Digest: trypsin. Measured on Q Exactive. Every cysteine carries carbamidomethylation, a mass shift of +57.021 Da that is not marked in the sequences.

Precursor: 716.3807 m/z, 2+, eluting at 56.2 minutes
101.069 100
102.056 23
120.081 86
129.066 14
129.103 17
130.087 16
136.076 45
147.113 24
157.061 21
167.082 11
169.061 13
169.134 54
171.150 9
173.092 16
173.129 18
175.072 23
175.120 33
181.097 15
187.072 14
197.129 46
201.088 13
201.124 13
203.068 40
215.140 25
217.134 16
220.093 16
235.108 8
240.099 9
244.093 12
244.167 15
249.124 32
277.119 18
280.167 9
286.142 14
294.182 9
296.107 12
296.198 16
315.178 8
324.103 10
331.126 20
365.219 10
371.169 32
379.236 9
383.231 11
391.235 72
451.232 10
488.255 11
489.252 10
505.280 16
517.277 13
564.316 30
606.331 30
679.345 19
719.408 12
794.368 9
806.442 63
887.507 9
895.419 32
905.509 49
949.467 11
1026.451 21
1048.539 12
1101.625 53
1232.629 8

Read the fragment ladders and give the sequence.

A neutral mass of 1430.747 Da follows from the precursor at m/z 716.3807 with charge 2+.

y ions, from the C-terminus, starting at water plus a proton (19.018):
y1 147.113: +128.095 = K
y2 294.182: +147.069 = F
y3 391.235: +97.053 = P
y4 505.280: +114.045 = N
y5 606.331: +101.051 = T
y6 719.408: +113.077 = L/I
y7 806.442: +87.034 = S
y8 905.509: +99.067 = V
y10 1101.625: +196.116 = perhaps P + V (order unknown)
Interval from the last y ion to the full peptide (MH+): 330.13 = an open gap

b series, read from the N-terminus, starting from a proton (1.007):
b2 203.068: +202.061 = perhaps A + M, or D + S (order unknown)
b3 331.126: +128.058 = Q

That gives (202.061 Da)Q(196.116 Da)VSLTNPFK; these steps do not settle the rest. L = Leu or Ile.

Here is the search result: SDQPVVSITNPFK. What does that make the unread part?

202.061 = SD (calculated 202.059)
196.116 = PV (calculated 196.121)
Its calculated mass is 1430.741 Da, and the precursor gives 1430.747.

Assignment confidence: 99%
Fragment assignments: F immonium (120.081), y1-H2O (129.103), y1-NH3 (130.087), y1 (147.113), a2 (175.072), b2 (203.068), y2 (294.182), internal PVV (296.198), b3 (331.126), internal PVVS (383.231), y3 (391.235), y4-NH3 (488.255), y4 (505.280), y5 (606.331), y6 (719.408), y7 (806.442), y8-H2O (887.507), y8 (905.509), y10 (1101.625)